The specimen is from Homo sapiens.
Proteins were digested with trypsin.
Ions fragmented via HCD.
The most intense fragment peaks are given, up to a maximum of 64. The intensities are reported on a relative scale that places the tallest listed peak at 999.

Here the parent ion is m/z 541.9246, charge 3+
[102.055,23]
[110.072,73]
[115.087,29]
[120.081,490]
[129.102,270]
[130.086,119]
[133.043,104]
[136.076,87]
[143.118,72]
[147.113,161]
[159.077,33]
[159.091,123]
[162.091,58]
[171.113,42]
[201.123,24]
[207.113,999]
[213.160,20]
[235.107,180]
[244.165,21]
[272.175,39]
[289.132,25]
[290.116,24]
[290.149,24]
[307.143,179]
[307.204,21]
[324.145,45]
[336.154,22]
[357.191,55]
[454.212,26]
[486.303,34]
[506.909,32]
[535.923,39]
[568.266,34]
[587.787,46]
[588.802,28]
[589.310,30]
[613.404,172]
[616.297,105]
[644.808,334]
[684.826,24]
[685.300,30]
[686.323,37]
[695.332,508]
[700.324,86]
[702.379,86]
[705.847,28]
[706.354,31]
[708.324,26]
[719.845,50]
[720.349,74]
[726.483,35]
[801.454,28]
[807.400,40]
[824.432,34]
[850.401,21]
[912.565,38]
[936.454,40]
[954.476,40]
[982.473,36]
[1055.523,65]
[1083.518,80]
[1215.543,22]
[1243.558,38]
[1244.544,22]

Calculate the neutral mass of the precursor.
With 1.00728 as the proton mass, (m/z − 1.00728) × 3 = 1622.752 Da.

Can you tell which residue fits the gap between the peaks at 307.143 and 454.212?
Gap 147.069: phenylalanine (F), residue mass 147.068.

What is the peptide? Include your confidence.
SFTGGGYRLGSSFC[Carbamidomethyl]K (prob. 99%)

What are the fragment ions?
120.081 is immonium F, 129.102 is y1-18, 130.086 is y1-17, 133.043 is immonium C(cam), 136.076 is immonium Y, 143.118 is int(LG-28), 147.113 is y1, 159.077 is int(TG), 171.113 is int(LG), 207.113 is a2, 235.107 is b2, 289.132 is y2-18, 290.116 is y2-17, 307.143 is y2, 336.154 is b3, 454.212 is y3, 535.923 is precursor-18(3+), 587.787 is y10(2+), 616.297 is y11(2+), 644.808 is y12(2+), 685.300 is y6, 686.323 is y13-18(2+), 695.332 is y13(2+), 954.476 is y8, 1055.523 is a11, 1083.518 is b11

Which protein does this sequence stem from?
UBX domain-containing protein 2B (UBXN2B, Q14CS0), residues 114 to 128.

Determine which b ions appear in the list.
b2, b3 and b11.